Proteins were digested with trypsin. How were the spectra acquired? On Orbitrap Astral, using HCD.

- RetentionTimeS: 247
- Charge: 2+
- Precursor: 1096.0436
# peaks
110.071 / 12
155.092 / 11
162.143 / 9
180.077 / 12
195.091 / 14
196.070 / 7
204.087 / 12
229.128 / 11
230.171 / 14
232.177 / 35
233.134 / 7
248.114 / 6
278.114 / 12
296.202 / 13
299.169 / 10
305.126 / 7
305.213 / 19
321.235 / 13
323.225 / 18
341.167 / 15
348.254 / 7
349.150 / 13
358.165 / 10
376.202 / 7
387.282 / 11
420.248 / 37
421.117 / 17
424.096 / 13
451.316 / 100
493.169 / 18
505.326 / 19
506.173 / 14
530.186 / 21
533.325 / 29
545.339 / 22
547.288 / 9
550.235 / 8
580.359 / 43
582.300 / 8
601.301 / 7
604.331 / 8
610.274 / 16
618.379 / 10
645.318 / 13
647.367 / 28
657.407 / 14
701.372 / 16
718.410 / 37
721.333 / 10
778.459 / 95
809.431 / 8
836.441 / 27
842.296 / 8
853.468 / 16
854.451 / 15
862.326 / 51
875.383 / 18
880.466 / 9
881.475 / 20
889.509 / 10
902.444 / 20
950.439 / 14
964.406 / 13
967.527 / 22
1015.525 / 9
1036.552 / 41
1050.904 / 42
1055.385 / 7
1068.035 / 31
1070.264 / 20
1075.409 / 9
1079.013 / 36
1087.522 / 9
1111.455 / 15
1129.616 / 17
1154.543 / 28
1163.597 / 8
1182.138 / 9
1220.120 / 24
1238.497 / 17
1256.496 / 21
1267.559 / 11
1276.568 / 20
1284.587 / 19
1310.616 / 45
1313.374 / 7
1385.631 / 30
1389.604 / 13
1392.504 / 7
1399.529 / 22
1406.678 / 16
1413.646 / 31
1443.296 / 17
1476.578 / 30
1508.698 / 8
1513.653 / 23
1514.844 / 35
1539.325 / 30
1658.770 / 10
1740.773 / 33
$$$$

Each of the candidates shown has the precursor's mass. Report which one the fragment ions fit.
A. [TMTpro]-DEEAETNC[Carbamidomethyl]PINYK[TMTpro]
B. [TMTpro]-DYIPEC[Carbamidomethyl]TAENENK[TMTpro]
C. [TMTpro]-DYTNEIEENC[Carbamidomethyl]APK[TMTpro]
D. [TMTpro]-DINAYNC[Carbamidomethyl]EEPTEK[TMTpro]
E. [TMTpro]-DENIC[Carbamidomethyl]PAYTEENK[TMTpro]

It's D: [TMTpro]-DINAYNC[Carbamidomethyl]EEPTEK[TMTpro].

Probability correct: 0.99
Annotated peaks: {"299.169": "internal-INA", "305.213": "cleaved tag", "349.150": "internal-NAY", "420.248": "b1+", "451.316": "y1+", "505.326": "a2+", "533.325": "b2+", "580.359": "y2+", "647.367": "b3+", "701.372": "b4-NH3+", "718.410": "b4+", "778.459": "y4+", "881.475": "b5+", "889.509": "y5-H2O+", "1036.552": "y6+", "1087.522": "p-NH3++", "1267.559": "b8-NH3+", "1284.587": "b8+", "1310.616": "y8+", "1385.631": "a9+", "1413.646": "b9+", "1658.770": "y11+", "1740.773": "b12+"}